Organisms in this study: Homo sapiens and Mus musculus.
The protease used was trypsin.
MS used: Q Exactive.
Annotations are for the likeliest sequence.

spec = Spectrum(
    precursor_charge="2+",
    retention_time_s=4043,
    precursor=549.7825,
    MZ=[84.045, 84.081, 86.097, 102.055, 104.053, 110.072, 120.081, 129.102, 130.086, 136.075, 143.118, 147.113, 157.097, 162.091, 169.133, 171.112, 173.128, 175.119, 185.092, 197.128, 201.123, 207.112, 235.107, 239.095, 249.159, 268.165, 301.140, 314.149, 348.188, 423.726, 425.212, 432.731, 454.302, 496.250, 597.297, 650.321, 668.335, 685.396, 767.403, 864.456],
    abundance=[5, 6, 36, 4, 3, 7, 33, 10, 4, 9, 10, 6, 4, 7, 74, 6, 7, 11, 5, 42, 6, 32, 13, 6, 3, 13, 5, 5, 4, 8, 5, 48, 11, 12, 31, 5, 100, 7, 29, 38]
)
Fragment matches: 175.119 y1+ +R; 425.212 y3+ +SY; 496.250 y4+ +A; 597.297 y5+ +T; 668.335 y6+ +A; 767.403 y7+ +V; 864.456 y8+ +P; 432.731 y8++; 235.107 b2+ +FS; 650.321 y6-H2O+; 423.726 y8-H2O++; 314.149 b3-H2O+; 207.112 a2+; 143.118 internal-VA-CO; 157.097 internal-SP-CO; 169.133 internal-PV-CO; 171.112 internal-VA; 185.092 internal-SP; 197.128 internal-PV; 268.165 internal-PVA; 120.081 immonium F; 136.075 immonium Y
Putative IDs:
  FSPVATASYR [near certain]
Calculated monoisotopic mass: 1097.5506 Da; Precursor mass error: -0.1 ppm; Bonds covered: 7 of 9; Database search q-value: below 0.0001; Measured neutral mass: 1097.550 Da; Residues whose order the peaks leave open: F1-S2, S8-Y9